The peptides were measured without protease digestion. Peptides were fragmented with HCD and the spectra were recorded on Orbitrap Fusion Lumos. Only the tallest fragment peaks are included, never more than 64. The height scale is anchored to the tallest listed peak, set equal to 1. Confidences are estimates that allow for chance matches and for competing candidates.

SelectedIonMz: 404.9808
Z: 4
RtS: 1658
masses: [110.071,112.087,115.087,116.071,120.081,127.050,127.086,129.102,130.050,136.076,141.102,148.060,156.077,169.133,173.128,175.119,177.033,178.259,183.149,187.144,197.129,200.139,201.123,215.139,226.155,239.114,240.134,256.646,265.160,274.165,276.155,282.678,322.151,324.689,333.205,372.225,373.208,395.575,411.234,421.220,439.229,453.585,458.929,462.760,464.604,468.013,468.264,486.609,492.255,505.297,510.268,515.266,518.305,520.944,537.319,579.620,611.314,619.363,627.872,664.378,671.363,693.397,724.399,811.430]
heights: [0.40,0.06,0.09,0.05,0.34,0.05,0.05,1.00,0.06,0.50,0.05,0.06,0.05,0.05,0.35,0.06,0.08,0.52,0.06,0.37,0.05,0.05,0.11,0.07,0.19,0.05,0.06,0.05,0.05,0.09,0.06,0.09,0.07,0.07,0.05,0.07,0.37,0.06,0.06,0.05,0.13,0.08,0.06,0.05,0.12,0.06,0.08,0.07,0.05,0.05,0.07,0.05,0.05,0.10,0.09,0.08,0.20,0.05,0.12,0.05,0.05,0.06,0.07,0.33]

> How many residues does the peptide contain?
It contains 14 residues.

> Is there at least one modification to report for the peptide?
None to report.

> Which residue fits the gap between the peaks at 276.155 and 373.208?
A residue mass of 97.053, that of proline (P), matches the observed gap of 97.053.

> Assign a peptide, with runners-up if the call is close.
KKATYTISITHPKE (prob. 99%)

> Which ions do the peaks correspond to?
129.102 = b2^2, 136.076 = immonium Y, 110.071 = immonium H, 187.144 = int. TI-28, 373.208 = y3, 173.128 = int. IS-28, 811.430 = y7, 611.314 = y5, 226.155 = int. PK, 439.229 = int. SITH, 201.123 = int. IS, 215.139 = int. TI, 510.268 = y4, 724.399 = y6, 148.060 = y1, 693.397 = b6, 276.155 = y2, 130.050 = y1-18, 239.114 = int. TH, 462.760 = y8^2, 197.129 = int. TI-18, 492.255 = y4-18, 200.139 = int. KA

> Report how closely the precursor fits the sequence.
m/z calculated: 404.9806. Resulting error: +0.5 ppm.

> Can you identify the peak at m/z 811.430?
The identity of the m/z 811.430 peak is y7: the last 7 residues (SITHPKE), charge 1+.